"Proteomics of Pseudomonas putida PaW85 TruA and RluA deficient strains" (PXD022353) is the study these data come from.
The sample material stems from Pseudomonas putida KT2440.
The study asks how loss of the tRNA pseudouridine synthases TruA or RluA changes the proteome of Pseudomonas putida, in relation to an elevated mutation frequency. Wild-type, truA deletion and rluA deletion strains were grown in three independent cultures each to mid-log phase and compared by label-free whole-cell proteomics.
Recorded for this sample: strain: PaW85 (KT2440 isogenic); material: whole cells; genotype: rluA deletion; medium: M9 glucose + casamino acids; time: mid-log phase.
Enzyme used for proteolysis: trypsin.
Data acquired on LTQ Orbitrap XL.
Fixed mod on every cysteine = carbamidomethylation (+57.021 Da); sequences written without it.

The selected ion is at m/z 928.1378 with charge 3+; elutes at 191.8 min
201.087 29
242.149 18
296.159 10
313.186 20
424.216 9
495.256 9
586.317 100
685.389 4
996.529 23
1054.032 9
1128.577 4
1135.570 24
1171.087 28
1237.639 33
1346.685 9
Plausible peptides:
- EALQAYDGPQLHLFAGSDALVPAEAAK - 90%
Chemical formula: C125H192N32O40
Matched intensity: 90%
Cleavages seen: 9 of 26
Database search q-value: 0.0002
Source protein: Pimeloyl-[acp] methyl ester esterase (bioH, Q88QX0)
Protein positions: 174-200
Neutral mass: 2781.392 Da
Residues whose order the peaks leave open: E1-A2, L3-Q4, G8-L13, F14-A15, G16-L20, P22-K27
Matched peaks: 586.317 y6, 201.087 b2, 1171.087 y23²⁺, 1135.570 y22²⁺, 996.529 y20²⁺, 313.186 int. ALQ, 242.149 int. LQ, 296.159 b3-H2O, 495.256 b5-H2O, 424.216 b4-H2O, 1346.685 y14, 1054.032 y21²⁺, 685.389 y7, 1128.577 y12